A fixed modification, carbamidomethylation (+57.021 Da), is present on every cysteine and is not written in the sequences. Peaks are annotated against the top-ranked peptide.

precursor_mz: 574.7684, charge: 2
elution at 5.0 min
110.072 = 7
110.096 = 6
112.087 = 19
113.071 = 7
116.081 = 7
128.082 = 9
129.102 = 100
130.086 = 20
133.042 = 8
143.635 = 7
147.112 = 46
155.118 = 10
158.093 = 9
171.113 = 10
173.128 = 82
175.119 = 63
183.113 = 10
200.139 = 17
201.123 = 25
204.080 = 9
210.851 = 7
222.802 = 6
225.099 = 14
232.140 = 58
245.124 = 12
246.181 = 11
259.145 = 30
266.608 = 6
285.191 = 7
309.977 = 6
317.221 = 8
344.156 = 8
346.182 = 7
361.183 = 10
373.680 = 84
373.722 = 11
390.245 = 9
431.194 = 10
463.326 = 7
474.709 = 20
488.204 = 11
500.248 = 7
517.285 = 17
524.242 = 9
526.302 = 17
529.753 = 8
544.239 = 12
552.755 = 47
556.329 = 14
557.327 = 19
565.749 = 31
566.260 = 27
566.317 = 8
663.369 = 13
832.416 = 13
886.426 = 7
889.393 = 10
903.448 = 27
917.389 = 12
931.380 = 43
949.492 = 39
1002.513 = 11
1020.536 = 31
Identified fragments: 175.12: y1 +R, 232.14: y2 +G, 361.18: y3 +E, 517.29: y4 +R, 373.68: y6^2+ +ND, 431.19: y7^2+ +D, 474.71: y8^2+ +S, 524.24: y9^2+ +V, 201.12: b2 +TV, 917.39: b8, 158.09: y1-NH3, 344.16: y3-NH3, 931.38: y8-NH3, 183.11: b2-H2O, 173.13: a2, 566.26: parent-NH3^2+, 112.09: imm R-NH3
Candidate: TVSDNDREGR (prob. 0.99)
Modifications: none
Chemical formula: C43H73N17O20
Calculated monoisotopic mass: 1147.5218 Da
Mass error: +0.4 ppm
Share of listed intensity explained: 41%
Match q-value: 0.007
Precursor neutral mass: 1147.522 Da

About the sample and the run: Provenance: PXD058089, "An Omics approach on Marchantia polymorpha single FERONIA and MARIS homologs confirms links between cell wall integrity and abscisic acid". Taxon: Marchantia polymorpha. Sample conditions: run type: fraction series; material: thallus with rhizoids; pooled conditions: Tak-1, Tak-2, Mpfer-1, Mpmri-1; extract: strong cation exchange fractionation; fraction: SCX fraction 7. Cleavage enzyme: trypsin. Instrument: Q Exactive Plus, HCD.